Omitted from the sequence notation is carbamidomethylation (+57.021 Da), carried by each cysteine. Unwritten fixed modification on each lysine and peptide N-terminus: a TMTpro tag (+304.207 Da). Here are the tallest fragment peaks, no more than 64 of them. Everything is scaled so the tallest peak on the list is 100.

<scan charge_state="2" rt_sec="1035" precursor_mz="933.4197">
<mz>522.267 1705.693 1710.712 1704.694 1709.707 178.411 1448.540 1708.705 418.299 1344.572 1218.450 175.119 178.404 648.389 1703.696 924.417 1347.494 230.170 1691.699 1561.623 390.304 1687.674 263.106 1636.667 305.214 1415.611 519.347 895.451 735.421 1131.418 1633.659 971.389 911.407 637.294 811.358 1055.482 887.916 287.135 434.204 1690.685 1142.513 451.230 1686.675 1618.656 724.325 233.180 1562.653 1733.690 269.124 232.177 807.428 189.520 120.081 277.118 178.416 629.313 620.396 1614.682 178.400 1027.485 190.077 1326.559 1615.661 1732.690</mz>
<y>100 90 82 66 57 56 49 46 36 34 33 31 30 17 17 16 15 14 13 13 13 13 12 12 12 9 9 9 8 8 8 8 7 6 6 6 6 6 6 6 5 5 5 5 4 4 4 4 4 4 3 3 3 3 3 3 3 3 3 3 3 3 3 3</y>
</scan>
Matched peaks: 522.267 (y4), 1448.540 (y12), 418.299 (b1), 1344.572 (b9), 1218.450 (y10), 175.119 (y1), 648.389 (b3), 924.417 (p-H2O 2+), 1347.494 (y11), 390.304 (a1), 305.214 (whole tag), 1415.611 (b10), 519.347 (b2), 895.451 (b5), 735.421 (b4), 1131.418 (y9), 971.389 (y8), 637.294 (y5), 811.358 (y7), 1055.482 (b6), 287.135 (y2-NH3), 434.204 (y3-NH3), 1142.513 (b7), 451.230 (y3), 724.325 (y6), 120.081 (imm. F), 277.118 (internal FE), 620.396 (a3), 1027.485 (a6), 1326.559 (b9-H2O)
First choice: LTESCCSSDAFER - almost certain, 99%
Modified residues: only the fixed ones | Precursor mass error: -0.4 ppm | Bond coverage: 11 of 12 | Protein: TATA element modulatory factor (TMF1, P82094) | Protein positions: 313-325 | Observed mass: 1864.825 Da

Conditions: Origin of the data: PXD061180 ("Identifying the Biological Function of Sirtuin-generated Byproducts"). The sample analysed here came from Homo sapiens. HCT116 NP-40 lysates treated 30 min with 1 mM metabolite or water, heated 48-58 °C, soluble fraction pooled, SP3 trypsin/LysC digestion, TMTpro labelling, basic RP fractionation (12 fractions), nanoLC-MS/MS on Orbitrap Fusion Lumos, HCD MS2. Sample conditions: strain: HCT116; material: cell lysate; extract: soluble fraction after 48-58 °C heat gradient; multiplexed treatments: water control, O-acetyl-ADP-ribose, ADP-ribose, nicotinamide, NAD, AMP (1 mM each). The protein sample was treated with trypsin for digestion. The fragmentation method was HCD, and the measurements were made on Orbitrap Fusion Lumos.